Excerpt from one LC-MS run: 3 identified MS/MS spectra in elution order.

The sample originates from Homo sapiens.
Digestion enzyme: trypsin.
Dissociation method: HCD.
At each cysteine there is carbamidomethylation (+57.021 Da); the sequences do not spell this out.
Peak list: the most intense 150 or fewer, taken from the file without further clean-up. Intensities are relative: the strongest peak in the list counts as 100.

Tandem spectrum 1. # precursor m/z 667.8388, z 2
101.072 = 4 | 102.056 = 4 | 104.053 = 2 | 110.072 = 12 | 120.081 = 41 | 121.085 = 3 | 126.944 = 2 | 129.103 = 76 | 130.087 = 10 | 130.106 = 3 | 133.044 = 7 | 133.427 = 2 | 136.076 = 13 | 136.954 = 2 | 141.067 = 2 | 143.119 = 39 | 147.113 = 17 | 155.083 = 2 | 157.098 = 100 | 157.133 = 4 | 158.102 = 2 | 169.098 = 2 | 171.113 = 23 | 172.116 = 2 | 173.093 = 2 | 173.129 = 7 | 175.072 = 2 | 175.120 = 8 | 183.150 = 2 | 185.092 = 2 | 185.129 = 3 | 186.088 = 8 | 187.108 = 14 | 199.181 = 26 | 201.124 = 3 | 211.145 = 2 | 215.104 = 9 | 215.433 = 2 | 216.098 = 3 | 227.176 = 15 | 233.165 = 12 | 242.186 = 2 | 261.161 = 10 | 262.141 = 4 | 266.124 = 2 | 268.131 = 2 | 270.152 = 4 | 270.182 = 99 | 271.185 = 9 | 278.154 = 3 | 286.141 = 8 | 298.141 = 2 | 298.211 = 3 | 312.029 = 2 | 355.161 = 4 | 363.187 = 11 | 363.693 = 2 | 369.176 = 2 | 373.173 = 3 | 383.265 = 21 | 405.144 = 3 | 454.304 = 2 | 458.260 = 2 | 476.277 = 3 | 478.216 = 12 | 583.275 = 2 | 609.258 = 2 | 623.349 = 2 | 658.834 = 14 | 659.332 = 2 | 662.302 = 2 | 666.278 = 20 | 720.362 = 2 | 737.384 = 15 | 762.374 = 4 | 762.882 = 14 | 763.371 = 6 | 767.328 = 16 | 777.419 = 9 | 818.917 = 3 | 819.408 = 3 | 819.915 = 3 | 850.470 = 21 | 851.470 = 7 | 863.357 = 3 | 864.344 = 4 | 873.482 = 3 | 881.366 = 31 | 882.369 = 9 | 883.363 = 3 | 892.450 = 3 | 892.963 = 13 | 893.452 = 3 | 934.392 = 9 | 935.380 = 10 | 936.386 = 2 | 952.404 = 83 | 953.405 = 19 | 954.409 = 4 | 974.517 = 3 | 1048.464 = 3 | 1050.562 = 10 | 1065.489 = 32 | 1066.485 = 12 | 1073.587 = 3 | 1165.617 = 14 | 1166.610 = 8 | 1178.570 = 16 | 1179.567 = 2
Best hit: (carb)-ILIANTGMDTDK
Match confidence: 99%
Alternatives: none
Modifications: carbamylation on the N-terminus
Bond coverage: 10 of 11
From protein: T-complex protein 1 subunit beta (CCT2, P78371)
Protein positions: 237-248
Neutral mass: 1333.663 Da
Residues whose order the peaks leave open: T6-G7
Annotation:
mz,ion
157.098,b1
270.182,b2
952.404,y9
129.103,a1
1065.489,y10
881.366,y8
199.181,internal LI-CO
383.265,b3
953.405,y9 isotope
147.113,y1
767.328,y7
1178.570,y11
227.176,internal LI
658.834,parent-H2O++
1066.485,y10 isotope
478.216,y4
363.187,y3
130.087,y1-NH3
935.380,y9-NH3
271.185,b2 isotope
934.392,y9-H2O
882.369,y8 isotope
186.088,internal AN
262.141,y2
954.409,y9 2nd isotope
864.344,y8-NH3
157.133,internal IA-CO
863.357,y8-H2O
185.129,internal IA
216.098,internal NT
298.211,internal LIA
405.144,internal TGMD
1048.464,y10-NH3
130.106,a1 isotope
158.102,b1 isotope
936.386,y9-NH3 isotope
1179.567,y11 isotope
659.332,parent-H2O++ isotope
104.053,immonium M
609.258,y5
454.304,b4
242.186,a2

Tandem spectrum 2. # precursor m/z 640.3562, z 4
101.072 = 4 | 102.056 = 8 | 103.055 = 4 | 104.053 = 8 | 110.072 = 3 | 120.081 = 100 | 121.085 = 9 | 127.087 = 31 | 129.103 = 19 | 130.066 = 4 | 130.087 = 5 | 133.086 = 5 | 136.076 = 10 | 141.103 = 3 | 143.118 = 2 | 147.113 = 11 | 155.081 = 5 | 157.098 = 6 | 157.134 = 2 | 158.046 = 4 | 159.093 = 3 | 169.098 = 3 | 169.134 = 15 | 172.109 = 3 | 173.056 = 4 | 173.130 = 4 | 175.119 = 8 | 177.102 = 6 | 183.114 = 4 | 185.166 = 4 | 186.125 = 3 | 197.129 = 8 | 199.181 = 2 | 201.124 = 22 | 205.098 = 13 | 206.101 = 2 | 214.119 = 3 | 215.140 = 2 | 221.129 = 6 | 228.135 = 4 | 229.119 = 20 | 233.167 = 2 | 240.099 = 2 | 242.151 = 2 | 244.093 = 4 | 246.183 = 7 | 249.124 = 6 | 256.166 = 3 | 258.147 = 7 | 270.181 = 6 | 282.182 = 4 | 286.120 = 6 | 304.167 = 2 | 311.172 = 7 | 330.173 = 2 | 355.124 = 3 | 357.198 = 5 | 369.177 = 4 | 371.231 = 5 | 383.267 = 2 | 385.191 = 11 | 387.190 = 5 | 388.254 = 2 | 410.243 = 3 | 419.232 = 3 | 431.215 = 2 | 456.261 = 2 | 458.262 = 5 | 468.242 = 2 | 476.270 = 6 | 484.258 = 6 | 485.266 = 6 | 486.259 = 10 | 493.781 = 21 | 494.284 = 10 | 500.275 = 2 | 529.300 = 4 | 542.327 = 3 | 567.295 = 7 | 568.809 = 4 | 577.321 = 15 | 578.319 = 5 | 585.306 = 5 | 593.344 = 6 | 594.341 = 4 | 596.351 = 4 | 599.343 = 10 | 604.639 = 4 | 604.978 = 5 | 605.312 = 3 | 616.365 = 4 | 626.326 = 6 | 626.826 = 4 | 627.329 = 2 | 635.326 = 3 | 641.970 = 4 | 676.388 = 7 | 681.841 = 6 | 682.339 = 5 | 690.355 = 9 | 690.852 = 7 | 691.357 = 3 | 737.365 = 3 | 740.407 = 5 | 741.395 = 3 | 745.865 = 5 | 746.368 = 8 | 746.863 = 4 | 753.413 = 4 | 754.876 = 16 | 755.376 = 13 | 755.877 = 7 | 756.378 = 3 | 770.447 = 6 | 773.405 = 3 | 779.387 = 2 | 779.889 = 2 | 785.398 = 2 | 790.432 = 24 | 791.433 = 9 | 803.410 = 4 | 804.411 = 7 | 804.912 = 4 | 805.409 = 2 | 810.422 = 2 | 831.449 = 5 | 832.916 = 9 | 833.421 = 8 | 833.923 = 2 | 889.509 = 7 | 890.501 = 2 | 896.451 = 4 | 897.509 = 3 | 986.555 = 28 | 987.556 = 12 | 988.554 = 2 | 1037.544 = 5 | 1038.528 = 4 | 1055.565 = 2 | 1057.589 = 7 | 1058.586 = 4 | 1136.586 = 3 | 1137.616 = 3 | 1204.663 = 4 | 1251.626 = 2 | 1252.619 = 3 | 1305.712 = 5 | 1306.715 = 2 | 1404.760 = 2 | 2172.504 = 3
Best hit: VETGVLK(carb)PGMVVTFAPVNVTTEVK
Match confidence: 99%
Alternatives: none
Modifications: carbamylation on K7
Bond coverage: 17 of 23
Neutral mass: 2557.396 Da
Residues whose order the peaks leave open: V1-E2, T3-G4, P8-M10, T21-E22
Annotation:
mz,ion
120.081,immonium F
127.087,internal PG-CO
986.555,y9
790.432,y7
201.124,a2
493.781,y9++
229.119,b2
129.103,y1-H2O
169.134,internal PV-CO
577.321,y5
987.556,y9 isotope
385.191,internal PGMV
147.113,y1
599.343,b6
486.259,b5
494.284,y9++ isotope
791.433,y7 isotope
121.085,immonium F isotope
104.053,immonium M
102.056,immonium E
197.129,internal PV
676.388,y6
258.147,internal TGV
1057.589,y10
311.172,internal PVN
889.509,y8
246.183,y2
270.181,internal GVL
485.266,y9-NH3++
221.129,internal TF-CO
157.098,internal GV
476.270,y4
770.447,b7
249.124,internal TF
484.258,internal PGMVV
1037.544,b10-H2O
155.081,internal PG
1305.712,y12
371.231,internal TGVL
585.306,internal PGMVVT
578.319,y5 isotope
387.190,b4
458.262,y4-H2O
130.087,y1-NH3
369.177,b4-H2O
1058.586,y10 isotope
529.300,y10++
1038.528,b10-NH3
568.809,b11-H2O++
1204.663,y11
753.413,b7-NH3
419.232,internal VTFA
773.405,y7-NH3
186.125,internal VN-CO
169.098,internal AP
214.119,internal VN
410.243,internal PVNV
141.103,internal AP-CO
988.554,y9 2nd isotope
1055.565,b10
431.215,internal VTTE
1306.715,y12 isotope

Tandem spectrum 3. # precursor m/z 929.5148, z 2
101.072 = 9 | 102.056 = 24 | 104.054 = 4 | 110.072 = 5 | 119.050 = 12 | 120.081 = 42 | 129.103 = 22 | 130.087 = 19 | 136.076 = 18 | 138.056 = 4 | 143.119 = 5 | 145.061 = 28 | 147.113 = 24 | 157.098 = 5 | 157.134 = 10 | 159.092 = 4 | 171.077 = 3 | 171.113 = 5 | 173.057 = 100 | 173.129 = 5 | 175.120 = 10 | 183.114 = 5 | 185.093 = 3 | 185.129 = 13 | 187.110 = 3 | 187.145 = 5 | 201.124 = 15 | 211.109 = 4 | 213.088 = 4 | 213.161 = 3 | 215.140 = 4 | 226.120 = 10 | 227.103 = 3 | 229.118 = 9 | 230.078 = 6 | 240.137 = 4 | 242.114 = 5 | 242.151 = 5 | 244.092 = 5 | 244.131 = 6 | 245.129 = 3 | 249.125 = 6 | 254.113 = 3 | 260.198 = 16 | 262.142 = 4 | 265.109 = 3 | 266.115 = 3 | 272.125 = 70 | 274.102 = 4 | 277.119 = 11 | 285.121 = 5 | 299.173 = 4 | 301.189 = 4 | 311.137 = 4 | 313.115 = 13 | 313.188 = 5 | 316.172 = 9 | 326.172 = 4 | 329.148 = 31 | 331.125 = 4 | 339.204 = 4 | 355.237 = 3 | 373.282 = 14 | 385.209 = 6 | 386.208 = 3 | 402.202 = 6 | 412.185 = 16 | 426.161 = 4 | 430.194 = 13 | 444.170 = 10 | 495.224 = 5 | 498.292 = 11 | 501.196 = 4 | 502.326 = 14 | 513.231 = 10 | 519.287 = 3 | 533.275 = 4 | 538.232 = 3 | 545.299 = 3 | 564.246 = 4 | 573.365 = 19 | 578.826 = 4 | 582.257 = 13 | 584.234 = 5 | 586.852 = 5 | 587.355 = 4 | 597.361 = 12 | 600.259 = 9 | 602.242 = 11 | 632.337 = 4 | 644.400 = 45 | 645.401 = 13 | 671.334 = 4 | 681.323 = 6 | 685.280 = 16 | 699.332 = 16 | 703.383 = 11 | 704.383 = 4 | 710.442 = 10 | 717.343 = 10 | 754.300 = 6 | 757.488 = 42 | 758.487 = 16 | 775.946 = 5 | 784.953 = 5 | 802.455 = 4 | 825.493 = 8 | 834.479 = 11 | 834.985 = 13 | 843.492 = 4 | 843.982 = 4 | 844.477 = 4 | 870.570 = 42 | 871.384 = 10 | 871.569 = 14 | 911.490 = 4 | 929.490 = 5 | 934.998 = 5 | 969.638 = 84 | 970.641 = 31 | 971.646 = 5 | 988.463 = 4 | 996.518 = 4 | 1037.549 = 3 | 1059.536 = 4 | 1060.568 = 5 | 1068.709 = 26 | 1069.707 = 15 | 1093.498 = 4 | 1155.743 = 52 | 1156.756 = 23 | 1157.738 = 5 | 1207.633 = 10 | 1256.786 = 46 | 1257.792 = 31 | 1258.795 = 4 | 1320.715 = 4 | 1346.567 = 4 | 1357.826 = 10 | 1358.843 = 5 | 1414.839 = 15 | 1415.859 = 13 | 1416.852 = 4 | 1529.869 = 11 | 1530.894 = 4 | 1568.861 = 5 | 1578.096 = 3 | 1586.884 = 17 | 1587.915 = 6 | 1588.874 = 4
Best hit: (carb)-EVGDGTTSVVIIAAELLK
Match confidence: 99%
Alternatives: none
Modifications: carbamylation on the N-terminus
Bond coverage: 17 of 17
From protein: T-complex protein 1 subunit alpha (TCP1, P17987)
Protein positions: 85-102
Neutral mass: 1857.015 Da
Residues whose order the peaks leave open: none
Annotation:
mz,ion
173.057,b1
969.638,y9
272.125,b2
1155.743,y11
1256.786,y12
644.400,y6
757.488,y7
870.570,y8
329.148,b3
1257.792,y12 isotope
970.641,y9 isotope
145.061,a1
1068.709,y10
147.113,y1
102.056,immonium E
1156.756,y11 isotope
129.103,y1-H2O
130.087,y1-NH3
573.365,y5
758.487,y7 isotope
260.198,y2
685.280,b7-H2O
1069.707,y10 isotope
373.282,y3
502.326,y4
871.569,y8 isotope
645.401,y6 isotope
185.129,internal IA
834.985,y17-NH3++
602.242,b6
834.479,y17-H2O++
1357.826,y13
871.384,b9-H2O
444.170,b4
157.134,internal IA-CO
230.078,internal GDG
385.209,internal IAAE
244.131,a2
784.953,y16-H2O++
157.098,internal VG
584.234,b6-H2O
971.646,y9 2nd isotope
501.196,b5
843.492,y17++
311.137,b3-H2O
988.463,b10
1258.795,y12 2nd isotope
331.125,internal GDGT
426.161,b4-H2O
274.102,internal DGT
213.161,internal VI
254.113,b2-H2O
386.208,internal IAAE isotope
187.110,internal SV